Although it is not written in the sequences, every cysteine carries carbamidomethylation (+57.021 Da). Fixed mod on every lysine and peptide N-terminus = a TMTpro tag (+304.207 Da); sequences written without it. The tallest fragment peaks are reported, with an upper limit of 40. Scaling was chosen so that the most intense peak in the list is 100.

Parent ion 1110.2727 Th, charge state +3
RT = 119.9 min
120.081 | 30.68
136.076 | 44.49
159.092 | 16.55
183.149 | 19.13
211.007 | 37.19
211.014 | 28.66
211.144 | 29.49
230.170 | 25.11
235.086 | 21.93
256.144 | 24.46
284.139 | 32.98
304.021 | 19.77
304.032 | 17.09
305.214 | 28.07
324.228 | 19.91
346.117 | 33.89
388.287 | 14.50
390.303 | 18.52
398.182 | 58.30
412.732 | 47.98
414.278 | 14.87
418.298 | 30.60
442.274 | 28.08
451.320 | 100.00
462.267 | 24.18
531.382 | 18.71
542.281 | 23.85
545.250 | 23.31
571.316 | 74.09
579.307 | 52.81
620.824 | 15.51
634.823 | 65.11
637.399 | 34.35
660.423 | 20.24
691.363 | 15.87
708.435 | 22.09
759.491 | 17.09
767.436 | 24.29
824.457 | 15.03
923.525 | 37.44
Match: HEPVGVCGQIIPWNFPLLMQAWK 99%
Theoretical neutral mass: 3327.7910 Da
Share of listed intensity explained: 69%
Backbone bonds with an ion: 11 of 22
Order not fixed by the main ion series: P3-V4, G8-Q9, I11-Q20
Interpreted peaks:
120.081  imm F
159.092  imm W
183.149  internal-IP-CO
211.144  internal-IP
256.144  internal-PW-CO
284.139  internal-PW
305.214  whole tag
324.228  internal-IIP
346.117  internal-CGQ
398.182  internal-PWN
412.732  b5++
414.278  a1
442.274  b1
451.320  y1
462.267  b6++
542.281  b7++
545.250  internal-PWNF
571.316  b2
634.823  b9++
637.399  y2
691.363  b10++
708.435  y3
767.436  b4
824.457  b5
923.525  b6

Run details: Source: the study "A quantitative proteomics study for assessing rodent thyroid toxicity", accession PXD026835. The origin of the sample is Rattus norvegicus. Conditions of this sample: strain: Wistar (RjHan:WI), male; material: liver; fraction: 1. Enzyme used for proteolysis: trypsin. MS2 spectra: HCD, acquired on Q Exactive HF.